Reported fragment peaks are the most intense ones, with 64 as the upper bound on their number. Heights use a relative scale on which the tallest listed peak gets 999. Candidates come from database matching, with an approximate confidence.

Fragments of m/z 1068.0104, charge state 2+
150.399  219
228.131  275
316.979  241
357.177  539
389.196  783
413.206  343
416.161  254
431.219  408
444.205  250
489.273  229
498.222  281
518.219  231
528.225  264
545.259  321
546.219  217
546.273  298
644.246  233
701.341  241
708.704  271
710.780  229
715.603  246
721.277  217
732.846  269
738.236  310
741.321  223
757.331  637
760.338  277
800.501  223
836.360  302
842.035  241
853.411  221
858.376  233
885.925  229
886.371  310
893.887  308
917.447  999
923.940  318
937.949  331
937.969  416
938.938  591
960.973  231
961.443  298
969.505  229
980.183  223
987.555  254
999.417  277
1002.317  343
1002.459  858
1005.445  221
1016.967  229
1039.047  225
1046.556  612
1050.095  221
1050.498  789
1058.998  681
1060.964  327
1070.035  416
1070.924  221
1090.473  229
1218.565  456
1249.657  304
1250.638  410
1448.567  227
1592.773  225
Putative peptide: ITSENPDEGFKPSSGTVQEL
Confidence in the match: 0.90
Alternatives: none found
Molecular formula: C91H143N23O36; Calculated mass: 2134.0066 Da; Mass error: -0.2 ppm; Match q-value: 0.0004; Precursor neutral mass: 2134.006 Da
Fragment assignments: 357.177 -> int(VQE), 389.196 -> y3, 413.206 -> b4-H2O, 431.219 -> b4, 528.225 -> b5-NH3, 545.259 -> b5, 546.219 -> int(PDEGF), 757.331 -> b7, 886.371 -> b8, 917.447 -> y9, 937.949 -> b18 2+, 1002.459 -> b19 2+, 1058.998 -> precursor-H2O 2+, 1090.473 -> b10, 1218.565 -> b11, 1249.657 -> y12

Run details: Biological source: Homo sapiens. The sample: strain: FreeStyle 293-F; material: cells; treatment: glucagon (1-29); dose: 1 µM; time: 10 min. Enzyme: trypsin.